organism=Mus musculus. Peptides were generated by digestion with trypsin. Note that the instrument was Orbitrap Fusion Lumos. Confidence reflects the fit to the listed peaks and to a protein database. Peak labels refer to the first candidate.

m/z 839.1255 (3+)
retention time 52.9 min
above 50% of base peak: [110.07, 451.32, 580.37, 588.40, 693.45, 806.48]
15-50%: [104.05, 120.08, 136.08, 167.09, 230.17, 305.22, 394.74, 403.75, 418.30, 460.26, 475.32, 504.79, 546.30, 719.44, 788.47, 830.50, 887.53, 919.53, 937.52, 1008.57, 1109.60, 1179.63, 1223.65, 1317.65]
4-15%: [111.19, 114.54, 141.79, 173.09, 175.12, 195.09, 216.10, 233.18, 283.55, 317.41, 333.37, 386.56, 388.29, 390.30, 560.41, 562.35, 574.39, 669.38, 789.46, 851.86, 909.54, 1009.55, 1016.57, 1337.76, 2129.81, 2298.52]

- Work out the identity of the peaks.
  {"104.05": "imm. M", "110.07": "imm. H", "136.08": "imm. Y", "167.09": "int GH-28", "173.09": "int AT", "195.09": "int GH", "216.10": "int TN", "305.22": "tag ion", "390.30": "a1", "418.30": "b1", "451.32": "y1", "475.32": "b2", "560.41": "a3", "562.35": "y2-18", "580.37": "y2", "588.40": "b3", "693.45": "y3", "719.44": "b4", "788.47": "b5-18", "806.48": "b5", "830.50": "y4", "887.53": "y5", "937.52": "b6", "1008.57": "b7", "1016.57": "y6", "1109.60": "b8", "1179.63": "y7", "1223.65": "b9"}

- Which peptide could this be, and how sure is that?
  1) [TMTpro]-IGLMSMATNLYEGHIEK[TMTpro], probability 99%